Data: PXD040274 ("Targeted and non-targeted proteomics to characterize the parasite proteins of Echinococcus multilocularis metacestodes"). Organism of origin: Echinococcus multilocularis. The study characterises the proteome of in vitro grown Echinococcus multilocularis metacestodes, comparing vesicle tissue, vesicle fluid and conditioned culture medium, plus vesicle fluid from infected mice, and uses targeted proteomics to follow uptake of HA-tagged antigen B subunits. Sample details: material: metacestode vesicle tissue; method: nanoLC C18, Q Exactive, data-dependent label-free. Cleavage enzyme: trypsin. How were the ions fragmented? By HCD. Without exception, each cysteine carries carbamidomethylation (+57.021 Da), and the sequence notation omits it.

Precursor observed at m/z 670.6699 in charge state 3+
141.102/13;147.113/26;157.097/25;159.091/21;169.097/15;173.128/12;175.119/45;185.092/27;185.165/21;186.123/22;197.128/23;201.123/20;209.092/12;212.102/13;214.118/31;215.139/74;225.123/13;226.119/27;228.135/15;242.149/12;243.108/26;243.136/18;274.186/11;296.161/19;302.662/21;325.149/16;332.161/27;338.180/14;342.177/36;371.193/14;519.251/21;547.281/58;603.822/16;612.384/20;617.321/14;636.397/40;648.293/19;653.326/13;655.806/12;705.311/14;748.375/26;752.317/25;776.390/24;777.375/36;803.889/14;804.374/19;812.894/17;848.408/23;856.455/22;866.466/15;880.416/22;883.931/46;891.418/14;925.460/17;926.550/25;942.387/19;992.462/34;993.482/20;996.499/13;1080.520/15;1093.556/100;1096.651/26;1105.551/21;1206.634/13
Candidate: SPFMQNVLPACEPHKVR - 90%
Modified residues: only the fixed ones | Elemental formula: C88H140N26O24S2 | Intensity explained: 31% | Bonds covered: 10 of 16 | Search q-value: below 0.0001 | Protein's organism: Echinococcus multilocularis | Neutral mass: 2008.988 Da
Annotated peaks: y1 = 175.119 | y2 = 274.186 | y5 = 636.397 | y7 = 925.460 | y8 = 996.499 | y9 = 1093.556 | y9²⁺ = 547.281 | y10 = 1206.634 | y10²⁺ = 603.822 | b2 = 185.092 | b3 = 332.161 | b6 = 705.311 | b7 = 804.374 | a2 = 157.097 | QNV internal = 342.177